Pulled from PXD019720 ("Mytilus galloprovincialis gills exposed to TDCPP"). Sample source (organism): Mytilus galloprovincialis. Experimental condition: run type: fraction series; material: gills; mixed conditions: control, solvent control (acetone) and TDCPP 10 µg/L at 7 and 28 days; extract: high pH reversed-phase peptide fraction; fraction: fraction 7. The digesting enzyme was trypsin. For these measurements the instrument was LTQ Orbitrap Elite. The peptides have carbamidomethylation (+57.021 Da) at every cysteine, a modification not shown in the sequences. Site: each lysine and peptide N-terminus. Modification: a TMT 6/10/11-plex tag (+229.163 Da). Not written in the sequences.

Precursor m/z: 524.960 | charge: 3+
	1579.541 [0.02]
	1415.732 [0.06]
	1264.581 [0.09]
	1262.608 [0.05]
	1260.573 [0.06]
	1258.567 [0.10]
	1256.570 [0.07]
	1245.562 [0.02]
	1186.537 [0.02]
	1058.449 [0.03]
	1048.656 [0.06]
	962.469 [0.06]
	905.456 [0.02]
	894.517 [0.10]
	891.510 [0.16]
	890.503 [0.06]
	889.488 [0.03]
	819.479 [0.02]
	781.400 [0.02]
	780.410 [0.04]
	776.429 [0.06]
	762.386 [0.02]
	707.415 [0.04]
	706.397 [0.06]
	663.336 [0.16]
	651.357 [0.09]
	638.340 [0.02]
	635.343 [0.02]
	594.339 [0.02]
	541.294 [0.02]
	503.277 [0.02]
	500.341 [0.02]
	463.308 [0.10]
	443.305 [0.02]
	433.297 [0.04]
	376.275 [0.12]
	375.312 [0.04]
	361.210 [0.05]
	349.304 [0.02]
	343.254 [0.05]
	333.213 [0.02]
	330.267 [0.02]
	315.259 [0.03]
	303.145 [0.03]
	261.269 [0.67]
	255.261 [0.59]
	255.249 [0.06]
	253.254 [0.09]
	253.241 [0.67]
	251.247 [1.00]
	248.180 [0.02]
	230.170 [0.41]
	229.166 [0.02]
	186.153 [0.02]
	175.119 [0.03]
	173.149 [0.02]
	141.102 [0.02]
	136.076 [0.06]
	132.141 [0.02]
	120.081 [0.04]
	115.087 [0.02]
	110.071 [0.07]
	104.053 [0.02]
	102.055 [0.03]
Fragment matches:
y1: 376.28
y2: 463.31
y3: 594.34
y4: 651.36
y5: 780.41
b1: 361.21
b3-NH3: 663.34
b4-NH3: 776.43
a1: 333.21
imm E: 102.06
imm M: 104.05
imm Y: 136.08
cleaved tag: 230.17
Assignment: MYRLEGMSK [90%]
PTMs: only the fixed ones
Chemical formula: C63[13C]8H119N15[15N]2O18S2
Intensity explained: 19%
Cleavages seen: 6 of 8
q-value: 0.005
Taxon: Mytilus galloprovincialis
Order not shown by the fragments: Y2-L4